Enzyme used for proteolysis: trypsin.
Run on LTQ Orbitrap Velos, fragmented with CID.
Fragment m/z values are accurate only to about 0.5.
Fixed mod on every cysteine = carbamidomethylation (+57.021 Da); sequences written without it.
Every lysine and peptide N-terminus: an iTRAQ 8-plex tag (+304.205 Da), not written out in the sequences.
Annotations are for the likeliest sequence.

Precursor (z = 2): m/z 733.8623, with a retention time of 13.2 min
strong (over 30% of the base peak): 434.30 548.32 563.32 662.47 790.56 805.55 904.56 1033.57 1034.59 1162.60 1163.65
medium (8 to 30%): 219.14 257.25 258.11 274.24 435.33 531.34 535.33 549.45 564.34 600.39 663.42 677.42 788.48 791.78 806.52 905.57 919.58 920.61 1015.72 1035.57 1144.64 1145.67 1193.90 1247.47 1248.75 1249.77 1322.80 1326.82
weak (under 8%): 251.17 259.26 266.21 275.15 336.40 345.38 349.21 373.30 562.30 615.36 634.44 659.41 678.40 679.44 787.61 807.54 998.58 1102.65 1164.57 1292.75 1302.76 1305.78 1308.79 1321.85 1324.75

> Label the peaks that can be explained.
434.30 y_3 or b_1, 548.32 y_4, 1033.57 y_8, 563.32 b_2, 904.56 y_7, 662.47 b_3, 805.55 y_6, 1034.59 y_8+i, 790.56 b_4, 677.42 y_5, 919.58 b_5, 549.45 y_4+i, 564.34 b_2+i, 920.61 b_5+i, 531.34 y_4-17, 535.33 a_2, 257.25 y_2-17, 806.52 y_6+i, 905.57 y_7+i, 663.42 b_3+i, 274.24 y_2, 788.48 y_6-17, 634.44 a_3, 678.40 y_5+i, 659.41 y_5-18, 1292.75 b_8

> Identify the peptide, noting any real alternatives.
EEVQENCVR
Certainty: 0.99

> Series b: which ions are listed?
b2, b3, b4, b5 and b8.

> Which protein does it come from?
Estrogen-induced osteoclastogenesis regulator 1 (Eeig1, M0RAC2, Rattus norvegicus), residues 66 to 74.